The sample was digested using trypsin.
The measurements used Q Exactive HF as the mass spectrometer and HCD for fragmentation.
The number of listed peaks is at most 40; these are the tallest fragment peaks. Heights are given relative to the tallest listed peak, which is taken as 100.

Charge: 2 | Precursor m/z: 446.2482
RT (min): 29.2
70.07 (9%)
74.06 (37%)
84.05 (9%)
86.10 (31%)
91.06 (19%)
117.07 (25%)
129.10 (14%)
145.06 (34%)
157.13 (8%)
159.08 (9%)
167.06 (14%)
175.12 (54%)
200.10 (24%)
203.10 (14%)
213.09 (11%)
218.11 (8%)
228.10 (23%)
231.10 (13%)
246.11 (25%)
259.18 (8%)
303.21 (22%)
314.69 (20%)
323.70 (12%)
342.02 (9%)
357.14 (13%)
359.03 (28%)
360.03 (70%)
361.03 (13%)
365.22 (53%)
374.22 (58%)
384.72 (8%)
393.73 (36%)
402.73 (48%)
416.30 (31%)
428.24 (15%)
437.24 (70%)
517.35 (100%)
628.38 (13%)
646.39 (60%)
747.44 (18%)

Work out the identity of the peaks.
74.06 = immonium T, 84.05 = immonium E-H2O, 86.10 = immonium L/I, 117.07 = a2, 145.06 = b2, 159.08 = GT internal, 175.12 = y1, 203.10 = TE-CO internal, 213.09 = TE-H2O internal, 218.11 = a3, 228.10 = b3-H2O, 231.10 = TE internal, 246.11 = b3, 259.18 = y4 2+, 303.21 = y2, 314.69 = y5-H2O 2+, 323.70 = y5 2+, 357.14 = b4-H2O, 365.22 = y6-H2O 2+, 374.22 = y6 2+, 393.73 = y7-H2O 2+, 402.73 = y7 2+, 416.30 = y3, 437.24 = precursor-H2O 2+, 517.35 = y4, 628.38 = y5-H2O, 646.39 = y5, 747.44 = y6

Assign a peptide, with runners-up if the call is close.
#1 SGTETLKR | 99%

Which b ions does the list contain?
b2 and b3.

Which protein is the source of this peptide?
Outer membrane protein transport protein (Ompp1/fadl/todx) (PBR_1255, D8DTK4), residues 406 to 413.

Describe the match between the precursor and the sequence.
Taking 446.2483 as the calculated m/z, the error equals -0.3 ppm.